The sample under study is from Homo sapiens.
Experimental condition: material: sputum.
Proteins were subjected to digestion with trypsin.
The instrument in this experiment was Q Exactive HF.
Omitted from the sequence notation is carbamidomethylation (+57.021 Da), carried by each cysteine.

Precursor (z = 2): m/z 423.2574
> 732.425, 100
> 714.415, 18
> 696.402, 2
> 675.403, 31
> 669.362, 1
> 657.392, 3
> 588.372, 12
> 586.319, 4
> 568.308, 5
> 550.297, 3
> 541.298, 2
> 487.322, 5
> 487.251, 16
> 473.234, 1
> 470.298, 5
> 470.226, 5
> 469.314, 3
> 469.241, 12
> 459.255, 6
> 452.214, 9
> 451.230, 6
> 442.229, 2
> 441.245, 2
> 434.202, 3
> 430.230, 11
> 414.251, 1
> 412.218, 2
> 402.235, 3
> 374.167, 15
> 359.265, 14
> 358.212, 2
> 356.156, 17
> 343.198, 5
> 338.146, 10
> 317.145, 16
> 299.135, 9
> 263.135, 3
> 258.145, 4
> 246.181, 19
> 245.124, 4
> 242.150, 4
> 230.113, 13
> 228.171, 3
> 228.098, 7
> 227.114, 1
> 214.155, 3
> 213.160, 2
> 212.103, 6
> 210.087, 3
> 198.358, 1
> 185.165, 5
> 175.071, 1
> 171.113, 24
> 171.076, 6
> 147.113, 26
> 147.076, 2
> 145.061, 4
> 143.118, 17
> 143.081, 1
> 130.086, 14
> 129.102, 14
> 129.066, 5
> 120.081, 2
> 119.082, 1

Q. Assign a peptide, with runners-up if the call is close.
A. LGSTQIVK
Assignment confidence: firm, 99%
Alternatives: n/a

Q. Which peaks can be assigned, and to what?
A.
y1-18	129.102
y1-17	130.086
a2	143.118
GS internal	145.061
y1	147.113
b2	171.113
IV-28 internal	185.165
TQ-18 internal	212.103
IV internal	213.160
QI-28 internal	214.155
y2-18	228.171
TQ internal	230.113
QI internal	242.150
y2	246.181
b3	258.145
STQ-18 internal	299.135
STQ internal	317.145
TQI internal	343.198
y3	359.265
GSTQ internal	374.167
precursor-18^2	414.251
STQI internal	430.230
a5	459.255
b5-18	469.241
y4-18	469.314
b5-17	470.226
y4-17	470.298
b5	487.251
y4	487.322
y5	588.372
y6-18	657.392
y6	675.403
y7-18	714.415
y7	732.425